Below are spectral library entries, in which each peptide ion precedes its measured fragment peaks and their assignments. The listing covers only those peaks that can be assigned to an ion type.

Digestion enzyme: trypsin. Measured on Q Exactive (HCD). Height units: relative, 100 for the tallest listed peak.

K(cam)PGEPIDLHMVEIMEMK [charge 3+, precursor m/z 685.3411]
102.056 10 imm. E
104.053 24 imm. M
110.072 100 imm. H
129.103 34 y1-H2O
130.087 24 y1-NH3
147.113 52 y1
251.151 16 LH internal
261.091 7 ME internal
278.154 46 y2
283.177 20 b2
284.125 10 PGE internal
326.172 10 PID internal
389.190 9 y3-H2O
452.215 6 b4-NH3
469.243 24 b4
522.779 38 b9^2+
574.269 21 y9^2+
588.296 23 b10^2+
609.286 14 PGEPID internal
630.810 15 y10^2+
637.832 9 b11^2+
638.337 10 b11^2+ isotope
651.326 11 y5
679.675 8 p-NH3^3+
702.355 44 b12^2+
758.897 21 b13^2+
780.363 20 y6
793.397 17 y13^2+
794.404 60 b7
879.433 39 y7
886.419 9 y15^2+
888.936 12 b15^2+
907.491 42 b8
934.954 17 y16^2+
935.456 25 y16^2+ isotope
1010.471 44 y8
1027.517 9 b9-NH3
1147.522 12 y9
1157.592 10 b10-H2O
Est. probability: 0.85

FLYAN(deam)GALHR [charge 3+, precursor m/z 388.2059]
110.072 21 imm. H
120.081 100 imm. F
136.076 60 imm. Y
175.119 18 y1
213.138 2 y3^2+
233.165 28 a2
261.160 5 b2
277.163 5 y5^2+
312.180 7 y2
334.678 9 y6^2+
370.198 16 y7^2+
425.263 5 y3
496.300 3 y4
553.321 14 y5
668.349 35 y6
739.385 38 y7
Est. probability: 0.99